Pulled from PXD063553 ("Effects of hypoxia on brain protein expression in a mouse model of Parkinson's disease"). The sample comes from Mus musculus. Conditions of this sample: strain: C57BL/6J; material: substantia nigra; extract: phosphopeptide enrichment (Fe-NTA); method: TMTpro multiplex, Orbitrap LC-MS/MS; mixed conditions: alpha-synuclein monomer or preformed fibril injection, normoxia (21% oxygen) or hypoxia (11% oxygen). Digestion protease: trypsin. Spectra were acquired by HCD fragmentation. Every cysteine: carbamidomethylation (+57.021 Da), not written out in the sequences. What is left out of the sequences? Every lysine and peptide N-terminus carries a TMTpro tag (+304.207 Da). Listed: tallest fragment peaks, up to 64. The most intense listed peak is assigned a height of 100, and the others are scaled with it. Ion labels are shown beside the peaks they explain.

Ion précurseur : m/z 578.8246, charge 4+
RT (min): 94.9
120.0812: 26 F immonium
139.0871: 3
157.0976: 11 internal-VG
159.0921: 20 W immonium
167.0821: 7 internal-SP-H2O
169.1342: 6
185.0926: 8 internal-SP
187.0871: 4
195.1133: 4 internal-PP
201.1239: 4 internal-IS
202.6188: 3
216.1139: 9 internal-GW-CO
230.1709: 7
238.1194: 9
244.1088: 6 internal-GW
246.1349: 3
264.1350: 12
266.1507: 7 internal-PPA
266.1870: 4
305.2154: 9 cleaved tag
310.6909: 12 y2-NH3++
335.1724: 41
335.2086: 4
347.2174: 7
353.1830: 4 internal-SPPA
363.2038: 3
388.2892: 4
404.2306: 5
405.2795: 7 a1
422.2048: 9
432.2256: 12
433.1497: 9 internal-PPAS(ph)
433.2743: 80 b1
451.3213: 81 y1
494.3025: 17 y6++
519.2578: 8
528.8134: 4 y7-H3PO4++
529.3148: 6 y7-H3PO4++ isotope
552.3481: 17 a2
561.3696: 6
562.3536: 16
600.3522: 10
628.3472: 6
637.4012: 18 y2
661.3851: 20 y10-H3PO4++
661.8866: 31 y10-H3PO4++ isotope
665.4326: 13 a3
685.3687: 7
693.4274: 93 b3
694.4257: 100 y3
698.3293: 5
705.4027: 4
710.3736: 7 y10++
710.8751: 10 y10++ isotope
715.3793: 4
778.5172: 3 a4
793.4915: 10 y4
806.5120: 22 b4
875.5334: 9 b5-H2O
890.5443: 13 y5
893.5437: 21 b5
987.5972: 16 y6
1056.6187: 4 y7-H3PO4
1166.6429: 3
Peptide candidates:
  QFLISPPAS(ph)PPVGWK (99%)
Mods: phosphorylation on S9
Calculated mass: 2311.2627 Da
Share of listed intensity explained: 78%
Bonds covered: 10 of 14
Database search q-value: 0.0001
Precursor neutral mass: 2311.269 Da